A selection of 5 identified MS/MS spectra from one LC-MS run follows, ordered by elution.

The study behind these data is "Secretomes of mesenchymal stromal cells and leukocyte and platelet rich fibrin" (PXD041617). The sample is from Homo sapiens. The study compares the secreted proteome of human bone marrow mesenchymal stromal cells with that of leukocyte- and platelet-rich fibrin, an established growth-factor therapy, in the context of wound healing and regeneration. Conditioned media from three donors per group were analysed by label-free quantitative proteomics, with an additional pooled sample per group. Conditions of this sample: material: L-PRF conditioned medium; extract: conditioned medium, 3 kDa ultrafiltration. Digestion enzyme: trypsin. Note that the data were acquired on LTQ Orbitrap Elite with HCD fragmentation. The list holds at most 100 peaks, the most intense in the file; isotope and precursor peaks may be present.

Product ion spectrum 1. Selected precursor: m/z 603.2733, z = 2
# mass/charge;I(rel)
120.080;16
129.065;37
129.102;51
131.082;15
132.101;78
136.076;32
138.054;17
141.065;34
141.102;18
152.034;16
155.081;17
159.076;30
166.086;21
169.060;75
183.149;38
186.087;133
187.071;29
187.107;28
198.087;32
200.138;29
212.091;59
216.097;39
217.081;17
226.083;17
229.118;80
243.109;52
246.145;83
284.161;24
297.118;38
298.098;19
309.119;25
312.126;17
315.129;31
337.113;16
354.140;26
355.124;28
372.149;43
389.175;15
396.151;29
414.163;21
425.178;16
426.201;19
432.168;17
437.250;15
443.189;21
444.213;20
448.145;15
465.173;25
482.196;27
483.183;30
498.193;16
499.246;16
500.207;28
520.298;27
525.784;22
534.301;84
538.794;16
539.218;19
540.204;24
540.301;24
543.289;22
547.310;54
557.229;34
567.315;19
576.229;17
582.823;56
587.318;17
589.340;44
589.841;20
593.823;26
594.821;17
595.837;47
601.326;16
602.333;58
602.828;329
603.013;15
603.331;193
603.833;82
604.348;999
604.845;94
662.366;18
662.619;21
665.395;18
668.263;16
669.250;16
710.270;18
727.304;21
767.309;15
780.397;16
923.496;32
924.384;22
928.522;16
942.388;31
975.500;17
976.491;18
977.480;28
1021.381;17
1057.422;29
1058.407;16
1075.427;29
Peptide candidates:
1. GQGEQGSTGGTNI (confidence 99%)
Explained intensity: 23%
Cleavages seen: 7 of 12
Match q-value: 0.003
Precursor neutral mass: 1204.532 Da
Fragment ions:
132.101,y1
246.145,y2
186.087,b2
243.109,b3
372.149,b4
500.207,b5
557.229,b6
229.118,y2-17
444.213,y5-17
169.060,b2-17
226.083,b3-17
354.140,b4-18
355.124,b4-17
482.196,b5-18
483.183,b5-17
539.218,b6-18
540.204,b6-17
727.304,b8-18
942.388,b11-18
1057.422,b12-17
198.087,TGG-18 internal
216.097,TGG internal
297.118,QGE-18 internal
315.129,QGE internal
443.189,QGEQ internal

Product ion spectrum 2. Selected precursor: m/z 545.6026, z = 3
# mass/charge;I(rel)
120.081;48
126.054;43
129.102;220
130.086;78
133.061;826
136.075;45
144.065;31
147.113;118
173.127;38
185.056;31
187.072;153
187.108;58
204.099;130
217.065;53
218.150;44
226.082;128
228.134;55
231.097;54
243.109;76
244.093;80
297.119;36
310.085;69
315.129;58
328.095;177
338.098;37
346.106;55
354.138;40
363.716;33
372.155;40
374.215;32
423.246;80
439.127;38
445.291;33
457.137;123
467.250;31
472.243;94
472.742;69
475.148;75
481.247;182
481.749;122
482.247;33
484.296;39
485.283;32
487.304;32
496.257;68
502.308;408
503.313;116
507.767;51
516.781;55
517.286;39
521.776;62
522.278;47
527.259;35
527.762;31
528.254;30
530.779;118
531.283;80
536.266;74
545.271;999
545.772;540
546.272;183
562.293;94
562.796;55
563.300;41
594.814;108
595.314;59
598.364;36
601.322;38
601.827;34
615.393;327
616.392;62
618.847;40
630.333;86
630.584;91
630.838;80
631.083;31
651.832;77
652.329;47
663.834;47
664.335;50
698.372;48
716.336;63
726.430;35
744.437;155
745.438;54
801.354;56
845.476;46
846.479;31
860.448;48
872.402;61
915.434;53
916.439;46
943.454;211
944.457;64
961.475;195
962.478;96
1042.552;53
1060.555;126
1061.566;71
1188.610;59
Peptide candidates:
1. VKAHYGGFTVQNEAN (confidence 99%)
Explained intensity: 31%
Cleavages seen: 7 of 14
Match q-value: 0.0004
Precursor neutral mass: 1633.786 Da
Fragment ions:
133.061,y1
204.099,y2
860.448,b8
961.475,b9
481.247,b9^2
1060.555,b10
530.779,b10^2
1188.610,b11
594.814,b11^2
651.832,b12^2
187.072,y2-17
315.129,y3-18
472.243,b9-18^2
1042.552,b10-18
521.776,b10-18^2
120.081,F immonium
136.075,Y immonium
472.742,b9-18^2+i
481.749,b9^2+i
482.247,b9^2+2i
522.278,b10-18^2+i
531.283,b10^2+i
595.314,b11^2+i
652.329,b12^2+i
962.478,b9+i
1061.566,b10+i

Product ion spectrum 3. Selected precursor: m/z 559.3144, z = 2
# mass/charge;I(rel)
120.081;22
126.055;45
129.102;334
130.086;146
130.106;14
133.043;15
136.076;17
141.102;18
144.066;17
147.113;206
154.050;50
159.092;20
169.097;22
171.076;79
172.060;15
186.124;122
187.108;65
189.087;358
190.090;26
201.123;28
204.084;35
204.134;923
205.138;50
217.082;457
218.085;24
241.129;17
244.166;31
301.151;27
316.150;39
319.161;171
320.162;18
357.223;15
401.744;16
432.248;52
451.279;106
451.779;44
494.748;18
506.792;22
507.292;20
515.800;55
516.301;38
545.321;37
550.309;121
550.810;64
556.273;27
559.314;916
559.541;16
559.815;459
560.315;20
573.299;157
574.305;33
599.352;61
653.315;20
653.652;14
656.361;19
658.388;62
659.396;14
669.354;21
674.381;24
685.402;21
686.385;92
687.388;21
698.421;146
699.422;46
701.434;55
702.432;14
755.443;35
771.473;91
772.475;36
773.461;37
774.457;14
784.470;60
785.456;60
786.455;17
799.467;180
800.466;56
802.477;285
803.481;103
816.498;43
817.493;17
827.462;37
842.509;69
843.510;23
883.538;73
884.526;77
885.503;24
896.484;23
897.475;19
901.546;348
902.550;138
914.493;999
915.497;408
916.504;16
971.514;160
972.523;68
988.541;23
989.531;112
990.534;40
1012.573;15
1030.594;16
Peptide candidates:
1. SEVTRILDGK (confidence 99%)
Explained intensity: 87%
Cleavages seen: 9 of 9
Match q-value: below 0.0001
Precursor neutral mass: 1116.614 Da
Fragment ions:
147.113,y1
204.134,y2
319.161,y3
432.248,y4
701.434,y6
802.477,y7
401.744,y7^2
901.546,y8
451.279,y8^2
1030.594,y9
515.800,y9^2
217.082,b2
316.150,b3
573.299,b5
686.385,b6
799.467,b7
914.493,b8
971.514,b9
129.102,y1-18
130.086,y1-17
186.124,y2-18
187.108,y2-17
301.151,y3-18
784.470,y7-18
785.456,y7-17
883.538,y8-18
884.526,y8-17
1012.573,y9-18
506.792,y9-18^2
556.273,b5-17
669.354,b6-17
896.484,b8-18
897.475,b8-17
189.087,a2
658.388,a6
771.473,a7
550.309,p-18^2
559.314,p^2
201.123,VT internal
357.223,VTR internal
130.106,y1-18+i
190.090,a2+i
205.138,y2+i
218.085,b2+i
320.162,y3+i
451.779,y8^2+i
507.292,y9-18^2+i
516.301,y9^2+i
550.810,p-18^2+i
559.815,p^2+i
560.315,p^2+2i
574.305,b5+i
659.396,a6+i
687.388,b6+i
702.432,y6+i
772.475,a7+i
786.455,y7-17+i
800.466,b7+i
803.481,y7+i
902.550,y8+i
915.497,b8+i
916.504,b8+2i
972.523,b9+i

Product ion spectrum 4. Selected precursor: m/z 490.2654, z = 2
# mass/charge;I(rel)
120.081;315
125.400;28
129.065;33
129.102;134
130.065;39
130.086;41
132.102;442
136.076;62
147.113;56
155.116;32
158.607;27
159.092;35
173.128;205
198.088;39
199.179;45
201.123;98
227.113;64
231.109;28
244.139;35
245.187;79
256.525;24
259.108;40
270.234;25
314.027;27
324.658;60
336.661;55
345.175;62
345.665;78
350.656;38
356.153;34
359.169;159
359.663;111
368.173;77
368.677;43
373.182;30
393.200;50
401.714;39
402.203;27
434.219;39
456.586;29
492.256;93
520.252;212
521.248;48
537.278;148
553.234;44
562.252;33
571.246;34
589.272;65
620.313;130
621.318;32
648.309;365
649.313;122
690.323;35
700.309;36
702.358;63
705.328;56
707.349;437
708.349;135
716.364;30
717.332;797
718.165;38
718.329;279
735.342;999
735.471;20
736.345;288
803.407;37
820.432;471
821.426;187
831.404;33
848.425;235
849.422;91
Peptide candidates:
1. SREFQSLL (confidence 99%)
Explained intensity: 76%
Cleavages seen: 6 of 7
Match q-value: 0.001
Precursor neutral mass: 978.516 Da
Fragment ions:
132.102,y1
245.187,y2
244.139,b2
373.182,b3
520.252,b4
648.309,b5
324.658,b5^2
735.342,b6
368.173,b6^2
848.425,b7
227.113,b2-17
356.153,b3-17
717.332,b6-18
359.169,b6-18^2
359.663,b6-17^2
831.404,b7-17
492.256,a4
620.313,a5
707.349,a6
820.432,a7
173.128,SL-28 internal
201.123,SL internal
120.081,F immonium
368.677,b6^2+i
621.318,a5+i
649.313,b5+i
708.349,a6+i
718.329,b6-18+i
736.345,b6+i
849.422,b7+i

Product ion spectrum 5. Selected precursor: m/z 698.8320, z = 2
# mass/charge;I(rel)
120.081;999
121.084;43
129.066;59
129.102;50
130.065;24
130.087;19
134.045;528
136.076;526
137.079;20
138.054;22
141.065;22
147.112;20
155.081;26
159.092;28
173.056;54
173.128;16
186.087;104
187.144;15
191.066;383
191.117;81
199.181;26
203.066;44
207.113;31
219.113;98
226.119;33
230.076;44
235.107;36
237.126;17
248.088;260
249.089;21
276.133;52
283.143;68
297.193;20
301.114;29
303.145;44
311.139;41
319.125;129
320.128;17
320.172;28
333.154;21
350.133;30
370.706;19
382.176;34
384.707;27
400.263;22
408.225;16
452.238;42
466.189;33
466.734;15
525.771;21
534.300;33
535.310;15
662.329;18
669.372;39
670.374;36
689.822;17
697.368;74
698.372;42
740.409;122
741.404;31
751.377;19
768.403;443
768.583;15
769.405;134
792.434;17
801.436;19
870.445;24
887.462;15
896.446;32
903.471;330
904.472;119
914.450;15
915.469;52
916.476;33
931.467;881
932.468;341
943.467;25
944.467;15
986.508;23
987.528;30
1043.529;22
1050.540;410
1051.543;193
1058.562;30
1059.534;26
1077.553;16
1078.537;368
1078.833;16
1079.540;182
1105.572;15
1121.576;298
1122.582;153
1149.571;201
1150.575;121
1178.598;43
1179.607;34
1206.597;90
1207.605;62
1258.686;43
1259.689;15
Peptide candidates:
1. YRLTYAYFAGGD (confidence 99%)
Explained intensity: 87%
Cleavages seen: 8 of 11
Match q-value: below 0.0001
Precursor neutral mass: 1395.649 Da
Fragment ions:
134.045,y1
191.066,y2
248.088,y3
319.125,y4
466.189,y5
320.172,b2
534.300,b4
768.403,b6
384.707,b6^2
931.467,b7
1078.537,b8
1149.571,b9
1206.597,b10
173.056,y2-18
230.076,y3-18
301.114,y4-18
303.145,b2-17
751.377,b6-17
740.409,a6
903.471,a7
1050.540,a8
1121.576,a9
1178.598,a10
689.822,p-18^2
129.066,AG internal
186.087,AGG internal
191.117,FA-28 internal
207.113,YA-28 internal
219.113,FA internal
235.107,YA internal
276.133,FAG internal
283.143,YF-28 internal
311.139,YF internal
333.154,FAGG internal
382.176,AYF internal
120.081,F immonium
136.076,Y immonium
121.084,F immonium+i
137.079,Y immonium+i
249.089,y3+i
320.128,y4+i
769.405,b6+i
904.472,a7+i
932.468,b7+i
1051.543,a8+i
1079.540,b8+i
1122.582,a9+i
1150.575,b9+i
1179.607,a10+i
1207.605,b10+i